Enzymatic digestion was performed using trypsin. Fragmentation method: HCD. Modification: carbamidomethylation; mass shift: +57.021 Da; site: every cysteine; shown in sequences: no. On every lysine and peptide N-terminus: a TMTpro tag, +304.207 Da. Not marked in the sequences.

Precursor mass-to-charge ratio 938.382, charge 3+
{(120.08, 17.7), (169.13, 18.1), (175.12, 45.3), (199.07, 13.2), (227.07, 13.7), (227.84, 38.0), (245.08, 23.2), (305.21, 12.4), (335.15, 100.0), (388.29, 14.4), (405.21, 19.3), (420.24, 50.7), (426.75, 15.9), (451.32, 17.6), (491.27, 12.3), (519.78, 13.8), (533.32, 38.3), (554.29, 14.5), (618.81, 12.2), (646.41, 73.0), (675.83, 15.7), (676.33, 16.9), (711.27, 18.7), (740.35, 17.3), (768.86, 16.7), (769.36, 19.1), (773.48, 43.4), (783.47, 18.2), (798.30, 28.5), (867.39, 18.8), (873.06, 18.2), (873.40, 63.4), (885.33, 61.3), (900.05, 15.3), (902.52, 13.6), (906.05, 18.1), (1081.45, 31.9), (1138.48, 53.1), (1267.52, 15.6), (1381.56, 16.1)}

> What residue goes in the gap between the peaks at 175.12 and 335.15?
That is a gap of 160.03, so it matches cysteine (C) with carbamidomethylation (residue mass 160.03).

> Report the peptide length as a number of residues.
The peptide is 22 residues long.

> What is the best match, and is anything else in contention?
1) DLLHS[+79.9663]EGS[+79.9663]ENEGPVSSSSSDCR, very high

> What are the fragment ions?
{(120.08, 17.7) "unknown", (169.13, 18.1) "unknown", (175.12, 45.3) "y1", (199.07, 13.2) "unknown", (227.07, 13.7) "unknown", (227.84, 38.0) "unknown", (245.08, 23.2) "unknown", (305.21, 12.4) "intact tag", (335.15, 100.0) "y2", (388.29, 14.4) "unknown", (405.21, 19.3) "unknown", (420.24, 50.7) "b1", (426.75, 15.9) "b5-H3PO4(2+)", (451.32, 17.6) "unknown", (491.27, 12.3) "b6-H3PO4(2+)", (519.78, 13.8) "b7-H3PO4(2+)", (533.32, 38.3) "b2", (554.29, 14.5) "unknown", (618.81, 12.2) "unknown", (646.41, 73.0) "b3", (675.83, 15.7) "unknown", (676.33, 16.9) "unknown", (711.27, 18.7) "y6", (740.35, 17.3) "unknown", (768.86, 16.7) "unknown", (769.36, 19.1) "unknown", (773.48, 43.4) "unknown", (783.47, 18.2) "b4", (798.30, 28.5) "y7", (867.39, 18.8) "unknown", (873.06, 18.2) "unknown", (873.40, 63.4) "unknown", (885.33, 61.3) "y8", (900.05, 15.3) "unknown", (902.52, 13.6) "unknown", (906.05, 18.1) "unknown", (1081.45, 31.9) "y10", (1138.48, 53.1) "y11", (1267.52, 15.6) "y12", (1381.56, 16.1) "y13"}

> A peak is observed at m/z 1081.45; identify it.
At m/z 1081.45: y10, corresponding to the last 10 residues (PVSSSSSDCR), charge 1+.

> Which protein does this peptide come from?
Serine/threonine-protein phosphatase 4 regulatory subunit 2 (PPP4R2, Q9NY27), residues 357 to 378.